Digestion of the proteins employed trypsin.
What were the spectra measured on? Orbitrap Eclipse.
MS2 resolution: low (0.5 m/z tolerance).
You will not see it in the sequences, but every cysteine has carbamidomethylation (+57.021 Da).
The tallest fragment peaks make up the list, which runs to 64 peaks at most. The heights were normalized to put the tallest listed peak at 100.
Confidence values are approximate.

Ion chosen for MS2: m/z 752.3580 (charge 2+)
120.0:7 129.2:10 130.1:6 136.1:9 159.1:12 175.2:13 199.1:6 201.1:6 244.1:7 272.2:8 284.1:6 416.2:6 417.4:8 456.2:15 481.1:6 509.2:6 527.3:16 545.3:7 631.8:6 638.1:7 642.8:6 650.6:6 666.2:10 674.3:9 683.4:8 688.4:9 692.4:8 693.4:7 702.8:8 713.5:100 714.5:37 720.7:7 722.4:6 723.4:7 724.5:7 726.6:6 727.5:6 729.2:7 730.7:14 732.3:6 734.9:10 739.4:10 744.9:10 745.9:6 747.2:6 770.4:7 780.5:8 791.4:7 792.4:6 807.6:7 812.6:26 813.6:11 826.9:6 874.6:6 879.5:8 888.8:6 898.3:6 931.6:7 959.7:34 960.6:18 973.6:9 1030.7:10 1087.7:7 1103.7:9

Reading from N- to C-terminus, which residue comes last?
Arginine (R)

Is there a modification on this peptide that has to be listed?
None to report.

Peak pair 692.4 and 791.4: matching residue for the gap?
Observed 99.0, residue mass 99.1, matched to valine (V).

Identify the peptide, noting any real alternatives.
EGDDGAFVPSLGSPR
Estimated probability: 99%

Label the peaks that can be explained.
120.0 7 unknown
129.2 10 unknown
130.1 6 unknown
136.1 9 unknown
159.1 12 a2
175.2 13 y1
199.1 6 unknown
201.1 6 unknown
244.1 7 unknown
272.2 8 y2
284.1 6 b3-H2O
416.2 6 y4
417.4 8 b4
456.2 15 b5-H2O
481.1 6 unknown
509.2 6 unknown
527.3 16 b6-H2O
545.3 7 b6
631.8 6 unknown
638.1 7 unknown
642.8 6 unknown
650.6 6 unknown
666.2 10 unknown
674.3 9 b7-H2O
683.4 8 unknown
688.4 9 unknown
692.4 8 b7
693.4 7 unknown
702.8 8 unknown
713.5 100 y7
714.5 37 y7 isotope
720.7 7 unknown
722.4 6 unknown
723.4 7 unknown
724.5 7 unknown
726.6 6 unknown
727.5 6 unknown
729.2 7 unknown
730.7 14 unknown
732.3 6 unknown
734.9 10 unknown
739.4 10 unknown
744.9 10 unknown
745.9 6 unknown
747.2 6 unknown
770.4 7 unknown
780.5 8 unknown
791.4 7 b8
792.4 6 unknown
807.6 7 unknown
812.6 26 y8
813.6 11 y8 isotope
826.9 6 unknown
874.6 6 unknown
879.5 8 unknown
888.8 6 unknown
898.3 6 unknown
931.6 7 unknown
959.7 34 y9
960.6 18 y9 isotope
973.6 9 unknown
1030.7 10 y10
1087.7 7 y11
1103.7 9 unknown

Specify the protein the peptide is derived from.
Uncharacterized protein (TGME49_272155, S8GJ81), residues 632 to 646.

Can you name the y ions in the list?
y1, y2, y4, y7, y8, y9, y10 and y11.

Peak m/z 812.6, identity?
It is y8 at m/z 812.6: the last 8 residues (VPSLGSPR), charge 1+.

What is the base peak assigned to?
m/z 713.5 is due to y7, that is, the last 7 residues (PSLGSPR), charge 1+.